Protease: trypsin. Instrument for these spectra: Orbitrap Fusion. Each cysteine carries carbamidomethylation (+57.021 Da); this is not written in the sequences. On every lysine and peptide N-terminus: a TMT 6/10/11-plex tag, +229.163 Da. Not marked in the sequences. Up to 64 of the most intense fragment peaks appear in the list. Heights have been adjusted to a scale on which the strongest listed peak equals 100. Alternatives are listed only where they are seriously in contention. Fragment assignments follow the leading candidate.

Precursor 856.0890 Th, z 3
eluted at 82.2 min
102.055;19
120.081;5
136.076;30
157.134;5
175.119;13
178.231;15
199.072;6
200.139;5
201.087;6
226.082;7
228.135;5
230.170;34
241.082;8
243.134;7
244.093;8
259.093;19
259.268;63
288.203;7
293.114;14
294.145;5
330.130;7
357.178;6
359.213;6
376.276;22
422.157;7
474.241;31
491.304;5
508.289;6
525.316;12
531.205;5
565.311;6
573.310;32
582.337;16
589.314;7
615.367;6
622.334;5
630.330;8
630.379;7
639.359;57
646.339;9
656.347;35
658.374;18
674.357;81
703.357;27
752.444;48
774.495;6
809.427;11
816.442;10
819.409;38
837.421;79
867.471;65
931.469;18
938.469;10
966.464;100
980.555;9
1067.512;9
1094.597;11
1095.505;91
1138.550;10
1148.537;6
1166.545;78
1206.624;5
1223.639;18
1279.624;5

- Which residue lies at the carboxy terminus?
  Arginine, written R.

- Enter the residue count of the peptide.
  21 residues long.

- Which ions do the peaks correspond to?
  b6 (966.464), b7 (1095.505), b4 (674.357), b5 (837.421), b8 (1166.545), y9-CH4SO (867.471), y7-CH4SO (639.359), y8-CH4SO (752.444), b5-H2O (819.409), b4-H2O (656.347), intact tag (230.170), b3 (573.310), b2 (474.241), imm. Y (136.076), y7 (703.357), int. EE (259.093), imm. E (102.055), y12-CH4SO (1223.639), y9 (931.469), y6-CH4SO (582.337), int. YE (293.114), y1 (175.119), y5-CH4SO (525.316), a5 (809.427), y11-CH4SO (1094.597), a8 (1138.550), a6 (938.469), y8 (816.442), y10-CH4SO (980.555), a7 (1067.512), y6 (646.339), int. EN (244.093), int. EE-H2O (241.082), y5 (589.314), int. IE (243.134), int. EN-H2O (226.082), y2 (288.203), int. EEA (330.130), int. YEE (422.157), b1 (359.213), b8-H2O (1148.537), int. EA (201.087), int. IEN (357.178), int. NI-CO (200.139), b9 (1279.624), int. NI (228.135)

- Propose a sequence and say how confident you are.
  EDVTYEEAIENIDIGGPGM[+15.9949]LR, 98%

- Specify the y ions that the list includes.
  y1, y2, y5, y6, y7, y8 and y9.

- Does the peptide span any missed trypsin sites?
  No.